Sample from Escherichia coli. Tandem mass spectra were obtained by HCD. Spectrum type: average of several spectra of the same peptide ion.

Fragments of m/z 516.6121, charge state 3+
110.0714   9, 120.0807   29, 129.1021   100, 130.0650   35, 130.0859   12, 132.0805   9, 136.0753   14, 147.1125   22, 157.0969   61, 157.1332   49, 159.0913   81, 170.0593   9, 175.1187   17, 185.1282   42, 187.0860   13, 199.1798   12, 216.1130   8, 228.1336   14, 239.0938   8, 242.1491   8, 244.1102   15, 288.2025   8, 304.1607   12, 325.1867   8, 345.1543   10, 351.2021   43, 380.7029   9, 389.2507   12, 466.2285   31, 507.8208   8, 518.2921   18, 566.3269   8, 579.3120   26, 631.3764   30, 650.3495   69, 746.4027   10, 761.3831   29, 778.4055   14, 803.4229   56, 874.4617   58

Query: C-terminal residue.
Residue: lysine (K).

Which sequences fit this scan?
LAQLTGWQAIDGFK
Confidence: very high

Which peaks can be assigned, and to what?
{"129.10": "y1-H2O", "159.09": "imm. W", "650.35": "y6", "157.13": "a2", "351.20": "y3", "185.13": "b2", "466.23": "y4", "761.38": "y7-NH3", "120.08": "imm. F", "579.31": "y5", "147.11": "y1", "244.11": "int GW", "778.41": "y7", "130.09": "y1-NH3", "345.15": "int TGW", "380.70": "y7-H2O++", "216.11": "int GW-CO", "242.15": "int QL", "566.33": "b6-H2O"}